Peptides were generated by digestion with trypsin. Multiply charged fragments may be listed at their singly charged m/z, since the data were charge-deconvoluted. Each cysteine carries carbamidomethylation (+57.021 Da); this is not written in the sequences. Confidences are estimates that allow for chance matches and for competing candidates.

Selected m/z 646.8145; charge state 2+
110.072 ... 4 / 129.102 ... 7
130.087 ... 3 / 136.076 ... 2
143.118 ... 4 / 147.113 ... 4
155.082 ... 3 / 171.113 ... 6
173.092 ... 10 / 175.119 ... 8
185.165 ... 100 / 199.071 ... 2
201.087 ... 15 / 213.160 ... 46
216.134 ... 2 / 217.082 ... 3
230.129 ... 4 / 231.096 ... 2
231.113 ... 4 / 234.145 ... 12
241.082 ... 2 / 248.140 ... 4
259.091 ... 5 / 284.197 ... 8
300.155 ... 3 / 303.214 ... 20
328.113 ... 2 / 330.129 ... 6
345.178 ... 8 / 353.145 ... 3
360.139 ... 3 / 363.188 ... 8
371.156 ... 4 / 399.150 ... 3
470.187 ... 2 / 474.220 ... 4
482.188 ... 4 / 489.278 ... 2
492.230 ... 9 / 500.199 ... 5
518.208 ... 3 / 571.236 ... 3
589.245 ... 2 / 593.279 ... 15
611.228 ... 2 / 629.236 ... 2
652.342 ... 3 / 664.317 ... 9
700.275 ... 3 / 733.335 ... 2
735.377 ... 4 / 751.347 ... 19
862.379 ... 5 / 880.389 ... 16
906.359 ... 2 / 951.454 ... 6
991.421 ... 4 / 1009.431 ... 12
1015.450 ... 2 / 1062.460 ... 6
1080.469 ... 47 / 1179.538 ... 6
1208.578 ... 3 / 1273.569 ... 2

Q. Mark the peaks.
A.
a2 185.165
y10 1080.469
b2 213.160
y7 751.347
y8 880.389
y5 593.279
internal AE 201.087
y9 1009.431
y2 234.145
internal AT 173.092
y4 492.230
y6 664.317
b3 284.197
y3 363.188
y3-18 345.178
y1-18 129.102
y11 1179.538
y10-18 1062.460
internal AEE 330.129
internal VA 171.113
y8-18 862.379
internal EE 259.091
y9-18 991.421
y1 147.113
y4-18 474.220
internal VA-28 143.118
internal TEE 360.139
internal AT-18 155.082
internal ES 217.082
y1-17 130.087
internal VAE 300.155
internal TE 231.096
internal ES-18 199.071
y7-18 733.335
y2-18 216.134
internal EE-18 241.082

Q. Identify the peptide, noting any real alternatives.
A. IVAEESATEESK (prob. 99%)